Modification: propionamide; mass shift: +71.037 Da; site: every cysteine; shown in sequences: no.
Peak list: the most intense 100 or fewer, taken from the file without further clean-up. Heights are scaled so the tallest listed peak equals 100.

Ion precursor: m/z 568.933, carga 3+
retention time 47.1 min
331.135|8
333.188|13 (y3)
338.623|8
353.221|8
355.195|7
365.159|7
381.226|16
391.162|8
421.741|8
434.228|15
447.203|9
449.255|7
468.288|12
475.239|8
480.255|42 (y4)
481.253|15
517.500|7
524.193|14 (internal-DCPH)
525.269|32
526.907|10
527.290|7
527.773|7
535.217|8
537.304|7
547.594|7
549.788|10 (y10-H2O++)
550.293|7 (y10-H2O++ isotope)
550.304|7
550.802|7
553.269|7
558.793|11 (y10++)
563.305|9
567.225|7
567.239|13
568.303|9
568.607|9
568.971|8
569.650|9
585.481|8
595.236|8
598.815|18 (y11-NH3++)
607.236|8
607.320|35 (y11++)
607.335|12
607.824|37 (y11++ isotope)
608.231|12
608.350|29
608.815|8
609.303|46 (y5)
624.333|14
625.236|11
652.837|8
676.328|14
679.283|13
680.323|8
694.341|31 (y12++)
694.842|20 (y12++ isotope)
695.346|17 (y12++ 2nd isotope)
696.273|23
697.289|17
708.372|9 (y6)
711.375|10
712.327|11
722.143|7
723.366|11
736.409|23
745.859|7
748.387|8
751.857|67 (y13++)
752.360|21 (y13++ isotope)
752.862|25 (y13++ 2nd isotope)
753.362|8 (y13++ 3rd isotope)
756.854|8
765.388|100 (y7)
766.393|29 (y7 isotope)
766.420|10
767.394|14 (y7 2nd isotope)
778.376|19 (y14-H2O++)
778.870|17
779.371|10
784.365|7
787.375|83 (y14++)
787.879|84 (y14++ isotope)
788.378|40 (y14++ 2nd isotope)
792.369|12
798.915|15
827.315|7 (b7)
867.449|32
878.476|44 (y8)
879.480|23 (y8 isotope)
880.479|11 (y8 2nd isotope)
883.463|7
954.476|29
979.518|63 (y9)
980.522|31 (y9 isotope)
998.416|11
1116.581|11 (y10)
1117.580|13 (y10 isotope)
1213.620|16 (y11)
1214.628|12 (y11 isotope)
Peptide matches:
1. MADCPHTIGVEFGTR (0.99)
PTMs: only the fixed ones | Molecular formula: C72H113N21O23S2 | Neutral mass: 1703.777 Da | Specificity: one end was not made by the enzyme | Residues the ladder does not order: G13-R15

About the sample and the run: Species sampled: Homo sapiens. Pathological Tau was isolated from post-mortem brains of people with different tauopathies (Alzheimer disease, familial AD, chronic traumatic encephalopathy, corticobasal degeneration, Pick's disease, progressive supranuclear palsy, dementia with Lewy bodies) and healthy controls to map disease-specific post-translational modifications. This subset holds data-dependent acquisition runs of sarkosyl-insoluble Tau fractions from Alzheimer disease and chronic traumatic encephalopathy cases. The sample: material: cerebral cortex; clinical group: Alzheimer disease; extract: sarkosyl-insoluble fraction. Proteolytic enzyme: trypsin. Run on timsTOF Pro.